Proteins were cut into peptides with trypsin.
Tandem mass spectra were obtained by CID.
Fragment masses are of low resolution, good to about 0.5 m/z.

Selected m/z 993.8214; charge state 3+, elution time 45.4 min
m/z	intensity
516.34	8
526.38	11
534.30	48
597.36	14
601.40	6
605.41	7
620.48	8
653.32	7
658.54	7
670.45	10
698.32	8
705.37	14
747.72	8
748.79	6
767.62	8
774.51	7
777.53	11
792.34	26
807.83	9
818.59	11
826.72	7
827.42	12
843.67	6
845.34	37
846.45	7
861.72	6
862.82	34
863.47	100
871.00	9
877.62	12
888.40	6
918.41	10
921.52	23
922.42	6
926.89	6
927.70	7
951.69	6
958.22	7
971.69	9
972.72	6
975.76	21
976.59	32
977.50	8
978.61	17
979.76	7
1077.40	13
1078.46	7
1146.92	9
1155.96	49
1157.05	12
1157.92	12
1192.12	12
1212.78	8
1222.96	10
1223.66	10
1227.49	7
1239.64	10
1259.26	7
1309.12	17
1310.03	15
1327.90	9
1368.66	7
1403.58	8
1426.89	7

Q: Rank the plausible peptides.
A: ALDEQIPLKYGVVGQETC[+57.0215]GPGGIAYGMR [confident]

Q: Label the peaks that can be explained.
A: y4 = 526.38, y5 = 597.36, y12(2+) = 620.48, b6-NH3 = 653.32, b6 = 670.45, y15(2+) = 777.53, b8-NH3 = 863.47, b16(2+) = 871.00, y9 = 921.52, y9 isotope = 922.42, y10 = 978.61, y10 isotope = 979.76, y22(2+) = 1155.96, b23(2+) = 1192.12, y12 = 1239.64, b25(2+) = 1309.12, b12 = 1327.90, y13 = 1368.66, b13 = 1426.89

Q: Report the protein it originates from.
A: Maltose-6'-phosphate glucosidase (glvA, P54716), residues 96 to 123.

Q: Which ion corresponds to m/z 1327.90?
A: Identity of m/z 1327.90: b12 - the first 12 residues (ALDEQIPLKYGV), charge 1+.

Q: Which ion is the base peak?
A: That's b8-NH3 at m/z 863.47, in other words the first 8 residues (ALDEQIPL), charge 1+ after loss of ammonia.

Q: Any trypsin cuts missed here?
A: Missed cleavage count: 1; located after K9.